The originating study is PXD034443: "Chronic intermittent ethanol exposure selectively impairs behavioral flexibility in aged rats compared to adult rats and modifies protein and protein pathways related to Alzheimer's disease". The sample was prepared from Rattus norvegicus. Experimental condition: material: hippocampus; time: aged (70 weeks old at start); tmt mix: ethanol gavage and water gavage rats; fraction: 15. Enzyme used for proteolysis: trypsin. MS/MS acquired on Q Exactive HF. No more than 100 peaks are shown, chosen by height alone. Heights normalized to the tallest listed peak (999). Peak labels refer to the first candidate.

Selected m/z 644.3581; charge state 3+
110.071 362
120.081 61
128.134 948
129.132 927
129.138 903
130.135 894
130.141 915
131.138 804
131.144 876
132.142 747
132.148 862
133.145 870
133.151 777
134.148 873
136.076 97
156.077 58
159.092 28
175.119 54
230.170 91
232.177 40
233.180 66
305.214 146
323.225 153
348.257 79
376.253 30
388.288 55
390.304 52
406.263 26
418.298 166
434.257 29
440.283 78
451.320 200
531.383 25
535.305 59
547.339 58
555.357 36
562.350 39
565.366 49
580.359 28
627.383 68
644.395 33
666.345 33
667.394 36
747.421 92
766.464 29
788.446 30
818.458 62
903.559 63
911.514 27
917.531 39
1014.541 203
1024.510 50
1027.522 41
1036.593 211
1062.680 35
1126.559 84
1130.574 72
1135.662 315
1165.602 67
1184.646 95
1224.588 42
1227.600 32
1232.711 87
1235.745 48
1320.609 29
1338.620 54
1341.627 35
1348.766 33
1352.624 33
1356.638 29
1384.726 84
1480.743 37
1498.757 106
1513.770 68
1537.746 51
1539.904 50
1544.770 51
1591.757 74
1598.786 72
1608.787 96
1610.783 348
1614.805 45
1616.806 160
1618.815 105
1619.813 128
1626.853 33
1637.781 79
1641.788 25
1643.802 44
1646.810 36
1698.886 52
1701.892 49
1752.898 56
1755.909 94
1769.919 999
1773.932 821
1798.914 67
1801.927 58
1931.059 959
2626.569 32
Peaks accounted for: 128.134 -> reporter ion, 129.132 -> reporter ion, 129.138 -> reporter ion, 130.135 -> reporter ion, 130.141 -> reporter ion, 131.138 -> reporter ion, 131.144 -> reporter ion, 132.142 -> reporter ion, 132.148 -> reporter ion, 133.145 -> reporter ion, 133.151 -> reporter ion, 134.148 -> reporter ion, 305.214 -> tag ion, 390.304 -> a1, 418.298 -> b1, 451.320 -> y1, 547.339 -> b2, 562.350 -> y2-H2O, 580.359 -> y2, 667.394 -> y3, 747.421 -> b4, 766.464 -> y4, 818.458 -> b5, 917.531 -> b6, 1014.541 -> y6, 1165.602 -> b8, 1184.646 -> y8, 1384.726 -> y10, 1480.743 -> b11, 1513.770 -> y11, 1931.059 -> parent
Putative peptide: (tmtpro)-LEAEAVPEVSEK(tmtpro) and a sodium ion in place of a proton (+21.982 Da), position not fixed by the fragments 40%